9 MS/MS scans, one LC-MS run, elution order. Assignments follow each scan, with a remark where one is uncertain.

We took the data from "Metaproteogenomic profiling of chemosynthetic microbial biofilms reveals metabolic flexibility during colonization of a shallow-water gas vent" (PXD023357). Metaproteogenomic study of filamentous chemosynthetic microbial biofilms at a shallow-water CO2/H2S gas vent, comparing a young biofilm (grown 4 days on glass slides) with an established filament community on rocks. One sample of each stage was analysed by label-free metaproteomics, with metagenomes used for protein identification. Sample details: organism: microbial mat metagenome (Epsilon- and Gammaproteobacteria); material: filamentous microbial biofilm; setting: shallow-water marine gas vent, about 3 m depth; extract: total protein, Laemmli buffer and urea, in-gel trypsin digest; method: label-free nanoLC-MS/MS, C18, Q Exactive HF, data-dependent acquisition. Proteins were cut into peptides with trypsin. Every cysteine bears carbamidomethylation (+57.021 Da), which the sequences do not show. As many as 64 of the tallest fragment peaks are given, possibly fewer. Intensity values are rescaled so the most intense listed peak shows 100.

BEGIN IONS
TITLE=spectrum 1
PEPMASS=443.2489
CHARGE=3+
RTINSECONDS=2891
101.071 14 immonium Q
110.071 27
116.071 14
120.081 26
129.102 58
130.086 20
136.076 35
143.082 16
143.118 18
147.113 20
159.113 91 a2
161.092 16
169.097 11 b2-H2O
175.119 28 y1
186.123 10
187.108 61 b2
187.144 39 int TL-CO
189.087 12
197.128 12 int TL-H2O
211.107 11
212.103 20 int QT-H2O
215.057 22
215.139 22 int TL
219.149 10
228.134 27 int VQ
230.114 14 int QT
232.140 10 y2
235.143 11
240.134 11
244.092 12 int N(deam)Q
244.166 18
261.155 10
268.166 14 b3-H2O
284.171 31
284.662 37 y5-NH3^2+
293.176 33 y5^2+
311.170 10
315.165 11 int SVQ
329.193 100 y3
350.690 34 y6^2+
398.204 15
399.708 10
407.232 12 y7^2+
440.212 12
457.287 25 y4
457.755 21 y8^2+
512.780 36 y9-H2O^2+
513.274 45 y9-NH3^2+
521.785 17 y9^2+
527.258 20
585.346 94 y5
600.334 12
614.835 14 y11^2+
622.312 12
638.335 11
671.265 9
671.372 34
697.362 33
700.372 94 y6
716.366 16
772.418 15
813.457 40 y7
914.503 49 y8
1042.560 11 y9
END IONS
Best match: VSVQTLN(deam)QKPGR - 99%
Elemental formula: C56H98N18O19; Precursor mass error: -0.5 ppm

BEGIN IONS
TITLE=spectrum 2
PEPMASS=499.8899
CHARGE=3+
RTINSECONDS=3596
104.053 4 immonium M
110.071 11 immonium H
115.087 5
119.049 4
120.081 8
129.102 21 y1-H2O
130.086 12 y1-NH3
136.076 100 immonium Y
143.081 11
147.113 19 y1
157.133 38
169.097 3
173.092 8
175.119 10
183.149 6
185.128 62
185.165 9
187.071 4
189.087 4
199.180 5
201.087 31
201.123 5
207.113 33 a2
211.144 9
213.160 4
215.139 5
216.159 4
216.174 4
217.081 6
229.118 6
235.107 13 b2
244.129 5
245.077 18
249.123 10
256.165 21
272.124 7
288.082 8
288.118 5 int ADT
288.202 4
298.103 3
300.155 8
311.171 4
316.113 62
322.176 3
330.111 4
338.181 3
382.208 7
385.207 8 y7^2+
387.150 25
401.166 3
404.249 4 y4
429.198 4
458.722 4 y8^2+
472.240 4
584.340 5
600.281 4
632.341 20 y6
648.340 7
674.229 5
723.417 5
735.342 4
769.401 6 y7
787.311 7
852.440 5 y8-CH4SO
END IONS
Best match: YADTMM(ox)HPMGSIK - 80% / YADTM(ox)MHPMGSIK - 10%
The doubt is over which residue is modified.

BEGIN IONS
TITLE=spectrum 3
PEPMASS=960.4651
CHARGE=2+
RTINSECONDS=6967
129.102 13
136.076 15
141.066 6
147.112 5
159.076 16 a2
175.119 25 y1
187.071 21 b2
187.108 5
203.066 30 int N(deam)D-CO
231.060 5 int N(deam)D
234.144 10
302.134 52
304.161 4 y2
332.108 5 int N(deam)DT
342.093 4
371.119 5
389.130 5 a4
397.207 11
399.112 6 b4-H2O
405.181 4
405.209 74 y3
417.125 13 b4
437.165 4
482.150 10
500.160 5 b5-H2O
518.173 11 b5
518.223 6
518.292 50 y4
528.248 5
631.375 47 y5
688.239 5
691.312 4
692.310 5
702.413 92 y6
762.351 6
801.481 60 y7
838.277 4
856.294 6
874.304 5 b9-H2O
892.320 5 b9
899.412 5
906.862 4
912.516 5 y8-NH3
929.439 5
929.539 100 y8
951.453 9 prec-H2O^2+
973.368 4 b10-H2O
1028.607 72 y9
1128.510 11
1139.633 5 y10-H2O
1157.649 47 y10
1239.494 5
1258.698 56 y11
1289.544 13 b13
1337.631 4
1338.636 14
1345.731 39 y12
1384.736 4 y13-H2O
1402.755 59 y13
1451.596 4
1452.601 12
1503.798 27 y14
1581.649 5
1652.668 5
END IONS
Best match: GEN(deam)DTGSTEVQVALITER - 99%
Elemental formula: C78H130N22O34; Precursor mass error: +1.9 ppm

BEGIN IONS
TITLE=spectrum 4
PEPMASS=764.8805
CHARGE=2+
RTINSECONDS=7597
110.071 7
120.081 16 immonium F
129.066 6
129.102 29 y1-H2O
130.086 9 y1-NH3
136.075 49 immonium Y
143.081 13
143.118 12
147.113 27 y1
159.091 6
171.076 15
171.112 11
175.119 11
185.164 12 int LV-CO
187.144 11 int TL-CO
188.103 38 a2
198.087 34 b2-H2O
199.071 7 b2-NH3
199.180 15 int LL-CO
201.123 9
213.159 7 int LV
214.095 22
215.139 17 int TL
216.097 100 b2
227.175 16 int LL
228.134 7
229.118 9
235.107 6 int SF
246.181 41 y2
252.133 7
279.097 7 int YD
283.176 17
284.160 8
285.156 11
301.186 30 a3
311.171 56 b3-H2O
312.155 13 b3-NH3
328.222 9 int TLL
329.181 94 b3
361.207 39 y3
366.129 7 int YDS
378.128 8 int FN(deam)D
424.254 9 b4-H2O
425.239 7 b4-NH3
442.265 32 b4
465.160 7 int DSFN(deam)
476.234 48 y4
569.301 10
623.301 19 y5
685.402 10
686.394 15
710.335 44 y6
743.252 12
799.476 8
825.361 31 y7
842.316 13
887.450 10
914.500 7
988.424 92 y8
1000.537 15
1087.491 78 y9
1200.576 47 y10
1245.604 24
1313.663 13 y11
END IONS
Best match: NTLLVYDSFN(deam)DVK - 99%
Elemental formula: C69H105N15O24; Precursor mass error: +0.5 ppm

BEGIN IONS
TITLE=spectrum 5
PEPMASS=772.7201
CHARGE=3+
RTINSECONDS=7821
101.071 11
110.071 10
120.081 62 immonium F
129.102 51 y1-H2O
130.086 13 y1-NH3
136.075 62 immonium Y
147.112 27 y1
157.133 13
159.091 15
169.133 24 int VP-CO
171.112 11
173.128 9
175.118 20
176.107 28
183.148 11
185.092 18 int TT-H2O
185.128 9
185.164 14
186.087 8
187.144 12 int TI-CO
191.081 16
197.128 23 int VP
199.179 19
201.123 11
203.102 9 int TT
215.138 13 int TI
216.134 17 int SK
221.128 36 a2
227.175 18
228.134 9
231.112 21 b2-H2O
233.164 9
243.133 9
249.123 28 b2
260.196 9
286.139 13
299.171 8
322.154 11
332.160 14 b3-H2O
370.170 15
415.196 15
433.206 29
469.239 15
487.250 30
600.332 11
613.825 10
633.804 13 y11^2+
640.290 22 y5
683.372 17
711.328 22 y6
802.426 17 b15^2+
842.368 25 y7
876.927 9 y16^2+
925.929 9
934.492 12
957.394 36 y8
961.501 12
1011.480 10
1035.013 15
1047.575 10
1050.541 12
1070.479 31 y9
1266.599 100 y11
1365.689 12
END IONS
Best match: FTTIVGDSKVPVLDMASNYEK as its M+2 isotope - 90%
Elemental formula: C103H164N24O34S

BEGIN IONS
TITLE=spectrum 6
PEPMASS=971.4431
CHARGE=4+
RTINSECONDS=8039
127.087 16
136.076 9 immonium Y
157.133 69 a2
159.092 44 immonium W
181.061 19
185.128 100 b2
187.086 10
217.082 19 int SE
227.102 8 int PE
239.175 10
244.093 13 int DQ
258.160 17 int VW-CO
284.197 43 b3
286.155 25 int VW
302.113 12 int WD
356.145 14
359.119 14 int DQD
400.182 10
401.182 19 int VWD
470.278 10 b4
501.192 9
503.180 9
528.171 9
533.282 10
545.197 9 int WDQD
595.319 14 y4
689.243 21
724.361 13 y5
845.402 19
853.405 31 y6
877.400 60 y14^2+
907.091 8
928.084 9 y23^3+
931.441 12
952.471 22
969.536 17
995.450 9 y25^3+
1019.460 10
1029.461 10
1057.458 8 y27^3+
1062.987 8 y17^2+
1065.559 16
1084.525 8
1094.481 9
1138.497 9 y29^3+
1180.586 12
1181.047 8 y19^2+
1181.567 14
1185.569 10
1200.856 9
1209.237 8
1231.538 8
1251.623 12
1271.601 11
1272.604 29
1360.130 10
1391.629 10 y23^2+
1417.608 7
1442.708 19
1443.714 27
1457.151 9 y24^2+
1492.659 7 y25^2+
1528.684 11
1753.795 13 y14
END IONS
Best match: AIVWDQDAAMGSNYHVEEIPEDMVEISET(fo)YREK - 40%

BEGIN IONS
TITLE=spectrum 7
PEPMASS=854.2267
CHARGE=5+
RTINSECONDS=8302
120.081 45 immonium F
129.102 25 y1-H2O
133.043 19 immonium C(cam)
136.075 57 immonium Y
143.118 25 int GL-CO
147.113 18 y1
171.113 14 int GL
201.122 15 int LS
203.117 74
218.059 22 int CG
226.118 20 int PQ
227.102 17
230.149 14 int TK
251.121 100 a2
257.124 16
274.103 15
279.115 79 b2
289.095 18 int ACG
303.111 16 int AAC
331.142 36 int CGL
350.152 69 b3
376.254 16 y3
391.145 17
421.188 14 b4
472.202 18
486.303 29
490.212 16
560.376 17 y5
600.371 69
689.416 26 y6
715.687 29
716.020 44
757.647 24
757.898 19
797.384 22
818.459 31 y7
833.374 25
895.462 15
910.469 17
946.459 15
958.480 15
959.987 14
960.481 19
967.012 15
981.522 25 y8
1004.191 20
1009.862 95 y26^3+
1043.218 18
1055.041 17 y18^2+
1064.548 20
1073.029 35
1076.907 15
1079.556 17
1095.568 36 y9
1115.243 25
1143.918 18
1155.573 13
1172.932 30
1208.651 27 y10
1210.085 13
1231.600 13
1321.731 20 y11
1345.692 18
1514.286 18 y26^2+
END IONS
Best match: FMAACGLSSDVVPQLHQTTIFSSH(ox)EALLLNYEEALTKK as its M+2 isotope - 70% / FMAACGLSSDVVP(ox)QLHQTTIFSSHEALLLNYEEALTKK as its M+2 isotope - 10% / FMAACGLSSDVVPQLH(ox)QTTIFSSHEALLLNYEEALTKK as its M+2 isotope - 5%
The doubt is over which residue is modified.

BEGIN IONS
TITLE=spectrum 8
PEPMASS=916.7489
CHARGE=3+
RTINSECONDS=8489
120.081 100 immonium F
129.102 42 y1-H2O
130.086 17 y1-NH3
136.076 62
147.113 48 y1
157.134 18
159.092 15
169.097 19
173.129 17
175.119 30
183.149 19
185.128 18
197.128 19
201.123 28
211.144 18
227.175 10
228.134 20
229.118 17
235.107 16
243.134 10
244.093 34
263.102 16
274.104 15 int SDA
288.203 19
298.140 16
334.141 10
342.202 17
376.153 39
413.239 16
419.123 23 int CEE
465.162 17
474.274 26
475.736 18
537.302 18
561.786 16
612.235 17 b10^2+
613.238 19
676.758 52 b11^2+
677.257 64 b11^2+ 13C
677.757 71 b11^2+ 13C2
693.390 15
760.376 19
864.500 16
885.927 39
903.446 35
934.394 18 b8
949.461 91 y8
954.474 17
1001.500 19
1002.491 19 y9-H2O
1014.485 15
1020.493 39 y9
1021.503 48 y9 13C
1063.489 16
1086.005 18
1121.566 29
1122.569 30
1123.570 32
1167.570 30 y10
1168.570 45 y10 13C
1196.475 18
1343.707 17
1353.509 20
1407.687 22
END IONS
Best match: M(ox)SDADREICEELLFAPDDQSLFK as its M+3 isotope - 85%
Elemental formula: C117H181N29O43S2

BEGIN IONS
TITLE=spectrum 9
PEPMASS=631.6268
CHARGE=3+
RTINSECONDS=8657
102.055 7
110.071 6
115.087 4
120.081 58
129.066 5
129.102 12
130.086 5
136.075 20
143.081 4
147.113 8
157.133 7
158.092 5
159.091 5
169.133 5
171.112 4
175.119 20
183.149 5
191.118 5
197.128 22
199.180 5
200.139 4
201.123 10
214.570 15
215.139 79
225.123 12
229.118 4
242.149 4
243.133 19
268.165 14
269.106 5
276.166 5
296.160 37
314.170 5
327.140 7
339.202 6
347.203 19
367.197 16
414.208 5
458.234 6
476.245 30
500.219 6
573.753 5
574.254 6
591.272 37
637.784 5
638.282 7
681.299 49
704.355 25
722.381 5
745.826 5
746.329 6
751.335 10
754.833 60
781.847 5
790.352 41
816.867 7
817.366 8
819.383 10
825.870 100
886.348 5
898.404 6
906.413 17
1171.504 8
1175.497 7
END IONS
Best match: none found